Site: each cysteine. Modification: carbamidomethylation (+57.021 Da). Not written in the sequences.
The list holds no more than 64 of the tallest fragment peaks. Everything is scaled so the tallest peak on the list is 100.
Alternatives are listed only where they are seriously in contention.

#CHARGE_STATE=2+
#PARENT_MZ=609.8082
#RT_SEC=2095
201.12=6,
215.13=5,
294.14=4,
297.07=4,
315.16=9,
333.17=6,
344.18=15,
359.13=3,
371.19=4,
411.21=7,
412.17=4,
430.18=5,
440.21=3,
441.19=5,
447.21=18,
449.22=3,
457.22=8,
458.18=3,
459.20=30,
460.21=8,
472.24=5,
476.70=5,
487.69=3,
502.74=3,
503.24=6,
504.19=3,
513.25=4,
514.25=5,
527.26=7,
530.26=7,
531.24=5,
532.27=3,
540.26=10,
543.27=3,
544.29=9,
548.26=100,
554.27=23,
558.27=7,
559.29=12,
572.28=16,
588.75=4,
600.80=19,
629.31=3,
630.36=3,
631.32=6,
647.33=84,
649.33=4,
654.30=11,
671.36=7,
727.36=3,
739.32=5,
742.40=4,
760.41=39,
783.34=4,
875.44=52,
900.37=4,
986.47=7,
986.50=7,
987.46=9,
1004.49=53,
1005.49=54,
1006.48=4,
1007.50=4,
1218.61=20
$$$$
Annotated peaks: 315.16 = y3-H2O; 333.17 = y3; 344.18 = b3; 430.18 = y4-NH3; 441.19 = b4-H2O; 447.21 = y4; 457.22 = int(EDLV); 459.20 = b4; 502.74 = y9^2+; 530.26 = y5-H2O; 531.24 = y5-NH3; 544.29 = a5; 548.26 = y5; 554.27 = b5-H2O; 559.29 = y10^2+; 572.28 = b5; 600.80 = precursor-H2O^2+; 629.31 = y6-H2O; 647.33 = y6; 671.36 = b6; 742.40 = y7-H2O; 760.41 = y7; 875.44 = y8; 986.47 = y9-H2O; 987.46 = y9-NH3; 1004.49 = y9; 1005.49 = y9 iso1; 1218.61 = precursor
Sequence: TLEDLVTNEGK
Assignment confidence: 99%
Molecular formula: C51H87N13O21 | Theoretical neutral mass: 1217.6139 Da | Error: -9.9 ppm | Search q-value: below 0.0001 | Observed mass: 1217.602 Da | Residues the ladder does not order: E9-K11

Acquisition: Protein digestion was performed with trypsin.